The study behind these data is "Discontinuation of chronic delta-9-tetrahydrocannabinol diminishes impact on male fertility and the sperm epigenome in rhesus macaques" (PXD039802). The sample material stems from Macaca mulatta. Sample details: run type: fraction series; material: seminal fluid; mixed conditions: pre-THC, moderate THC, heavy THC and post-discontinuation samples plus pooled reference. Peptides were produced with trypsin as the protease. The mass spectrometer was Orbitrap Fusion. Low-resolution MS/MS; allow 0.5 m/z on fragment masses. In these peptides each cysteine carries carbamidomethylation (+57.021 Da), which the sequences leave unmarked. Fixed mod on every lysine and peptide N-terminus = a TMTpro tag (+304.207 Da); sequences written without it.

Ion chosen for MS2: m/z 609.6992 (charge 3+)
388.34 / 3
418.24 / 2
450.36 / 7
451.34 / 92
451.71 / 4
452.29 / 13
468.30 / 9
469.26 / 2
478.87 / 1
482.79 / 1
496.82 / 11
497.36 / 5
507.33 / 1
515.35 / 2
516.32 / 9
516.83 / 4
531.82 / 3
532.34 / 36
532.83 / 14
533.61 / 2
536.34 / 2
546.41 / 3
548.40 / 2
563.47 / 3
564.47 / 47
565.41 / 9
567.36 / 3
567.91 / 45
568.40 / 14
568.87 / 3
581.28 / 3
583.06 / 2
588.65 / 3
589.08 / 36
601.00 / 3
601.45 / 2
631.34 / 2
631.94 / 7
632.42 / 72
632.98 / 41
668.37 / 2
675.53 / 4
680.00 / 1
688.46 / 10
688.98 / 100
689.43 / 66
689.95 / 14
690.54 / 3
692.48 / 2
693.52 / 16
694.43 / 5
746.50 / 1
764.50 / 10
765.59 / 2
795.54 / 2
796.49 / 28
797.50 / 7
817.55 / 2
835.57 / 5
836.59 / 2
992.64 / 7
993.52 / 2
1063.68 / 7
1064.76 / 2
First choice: YSLQPVAAELK (confident)
Chemical formula: C72[13C]14H141N15[15N]4O23; Calculated mass: 1826.0799 Da; Explained intensity: 65%; Bond coverage: 7 of 10; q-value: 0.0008; Residues whose order the peaks leave open: S2-Q4, P5-V6
Peak annotations:
388.34 / 3 [unknown]
418.24 / 2 [y5²⁺]
450.36 / 7 [unknown]
451.34 / 92 [y1]
451.71 / 4 [unknown]
452.29 / 13 [unknown]
468.30 / 9 [b1]
469.26 / 2 [b1 13C]
478.87 / 1 [unknown]
482.79 / 1 [unknown]
496.82 / 11 [b6²⁺]
497.36 / 5 [unknown]
507.33 / 1 [unknown]
515.35 / 2 [unknown]
516.32 / 9 [y7²⁺]
516.83 / 4 [unknown]
531.82 / 3 [unknown]
532.34 / 36 [b7²⁺]
532.83 / 14 [unknown]
533.61 / 2 [unknown]
536.34 / 2 [unknown]
546.41 / 3 [y2-H2O]
548.40 / 2 [unknown]
563.47 / 3 [unknown]
564.47 / 47 [y2]
565.41 / 9 [y2 13C]
567.36 / 3 [unknown]
567.91 / 45 [b8²⁺]
568.40 / 14 [unknown]
568.87 / 3 [unknown]
581.28 / 3 [unknown]
583.06 / 2 [unknown]
588.65 / 3 [unknown]
589.08 / 36 [unknown]
601.00 / 3 [unknown]
601.45 / 2 [unknown]
631.34 / 2 [unknown]
631.94 / 7 [unknown]
632.42 / 72 [b9²⁺]
632.98 / 41 [unknown]
668.37 / 2 [unknown]
675.53 / 4 [y3-H2O]
680.00 / 1 [unknown]
688.46 / 10 [unknown]
688.98 / 100 [b10²⁺]
689.43 / 66 [unknown]
689.95 / 14 [unknown]
690.54 / 3 [unknown]
692.48 / 2 [unknown]
693.52 / 16 [y3]
694.43 / 5 [y3 13C]
746.50 / 1 [unknown]
764.50 / 10 [y4]
765.59 / 2 [y4 13C]
795.54 / 2 [unknown]
796.49 / 28 [b4]
797.50 / 7 [b4 13C]
817.55 / 2 [unknown]
835.57 / 5 [y5]
836.59 / 2 [y5 13C]
992.64 / 7 [b6]
993.52 / 2 [b6 13C]
1063.68 / 7 [b7]
1064.76 / 2 [b7 13C]